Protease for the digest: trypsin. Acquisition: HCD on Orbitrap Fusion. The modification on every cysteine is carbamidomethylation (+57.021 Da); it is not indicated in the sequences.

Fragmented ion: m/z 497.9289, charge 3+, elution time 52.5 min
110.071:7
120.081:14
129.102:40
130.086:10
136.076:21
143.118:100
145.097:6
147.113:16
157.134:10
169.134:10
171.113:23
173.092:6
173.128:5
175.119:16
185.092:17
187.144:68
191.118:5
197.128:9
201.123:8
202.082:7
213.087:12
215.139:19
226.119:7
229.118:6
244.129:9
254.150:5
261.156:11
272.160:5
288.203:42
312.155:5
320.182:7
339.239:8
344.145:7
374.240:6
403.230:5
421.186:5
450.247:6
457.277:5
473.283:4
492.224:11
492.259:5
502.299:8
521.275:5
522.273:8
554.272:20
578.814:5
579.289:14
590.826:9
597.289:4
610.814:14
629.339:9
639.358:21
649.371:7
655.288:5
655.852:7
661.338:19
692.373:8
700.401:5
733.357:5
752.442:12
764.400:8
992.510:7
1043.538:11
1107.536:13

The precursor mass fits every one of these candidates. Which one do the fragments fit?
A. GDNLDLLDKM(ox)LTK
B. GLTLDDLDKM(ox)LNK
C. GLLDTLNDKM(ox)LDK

The answer is GLTLDDLDKM(ox)LNK, option B.

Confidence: very strong, 99%
Peak labels: {"y(1)-H2O+": 129.102, "y(1)-NH3+": 130.086, "a(2)+": 143.118, "y(1)+": 147.113, "b(2)+": 171.113, "y(2)-NH3+": 244.129, "b(3)-H2O+": 254.150, "y(2)+": 261.156, "b(3)+": 272.160, "int LDD": 344.145, "y(3)+": 374.240, "y(4)-CH4SO+": 457.277, "y(4)+": 521.275, "y(9)-CH4SO++": 522.273, "y(9)++": 554.272, "y(10)-CH4SO++": 578.814, "b(6)-H2O+": 597.289, "y(10)++": 610.814, "y(11)-CH4SO++": 629.339, "y(5)+": 649.371, "y(11)++": 661.338, "y(6)-CH4SO+": 700.401, "y(6)+": 764.400, "y(8)+": 992.510, "y(9)-CH4SO+": 1043.538, "y(9)+": 1107.536}
Probable co-eluting peptide: DPVNSNLLHVDLR, charge 3, m/z 497.94; its peaks: y(1)+ 175.119, b(2)+ 213.087, y(2)+ 288.203, b(3)+ 312.155, y(3)+ 403.230, y(4)+ 502.299, y(5)+ 639.358, y(6)+ 752.442